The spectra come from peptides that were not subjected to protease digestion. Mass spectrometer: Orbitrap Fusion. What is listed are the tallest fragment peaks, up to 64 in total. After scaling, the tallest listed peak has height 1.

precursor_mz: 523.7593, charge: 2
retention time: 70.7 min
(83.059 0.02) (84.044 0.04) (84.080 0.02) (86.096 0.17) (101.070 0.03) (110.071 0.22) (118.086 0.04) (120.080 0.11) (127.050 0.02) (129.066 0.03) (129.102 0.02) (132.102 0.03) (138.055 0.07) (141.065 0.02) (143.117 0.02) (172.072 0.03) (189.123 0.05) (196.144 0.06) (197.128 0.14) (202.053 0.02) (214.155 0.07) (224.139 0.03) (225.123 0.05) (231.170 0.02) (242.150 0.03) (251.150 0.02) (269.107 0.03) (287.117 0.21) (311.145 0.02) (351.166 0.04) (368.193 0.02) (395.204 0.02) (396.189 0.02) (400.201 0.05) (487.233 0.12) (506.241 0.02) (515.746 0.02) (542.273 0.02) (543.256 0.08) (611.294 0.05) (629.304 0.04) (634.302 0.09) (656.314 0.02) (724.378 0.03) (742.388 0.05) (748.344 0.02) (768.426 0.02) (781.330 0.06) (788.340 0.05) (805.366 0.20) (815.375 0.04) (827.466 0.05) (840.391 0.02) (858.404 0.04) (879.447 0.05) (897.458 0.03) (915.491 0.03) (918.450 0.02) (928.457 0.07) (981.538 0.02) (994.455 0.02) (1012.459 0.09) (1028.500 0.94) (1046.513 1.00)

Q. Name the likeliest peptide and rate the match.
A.
#1 QLGNFSIHM: very high, 99%

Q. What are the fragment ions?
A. {"1046.513": "parent", "110.071": "imm. H", "287.117": "y2", "805.366": "y7", "86.096": "imm. L/I", "487.233": "y4", "120.080": "imm. F", "634.302": "y5", "543.256": "b5-NH3", "214.155": "a2", "400.201": "y3", "742.388": "b7-H2O", "788.340": "y7-NH3", "225.123": "b2-NH3", "879.447": "b8-H2O", "84.044": "imm. Q-NH3", "629.304": "b6-H2O", "897.458": "b8", "242.150": "b2", "269.107": "y2-H2O", "224.139": "b2-H2O", "101.070": "a1", "542.273": "b5-H2O", "396.189": "b4-NH3", "918.450": "y8", "395.204": "b4-H2O", "748.344": "y6"}

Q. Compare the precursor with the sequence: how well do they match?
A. Error +2.4 ppm vs. calculated m/z 523.7580.

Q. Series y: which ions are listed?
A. y2, y3, y4, y5, y6, y7 and y8.

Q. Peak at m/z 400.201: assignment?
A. m/z 400.201 is labelled y3, which refers to the last 3 residues (IHM), charge 1+.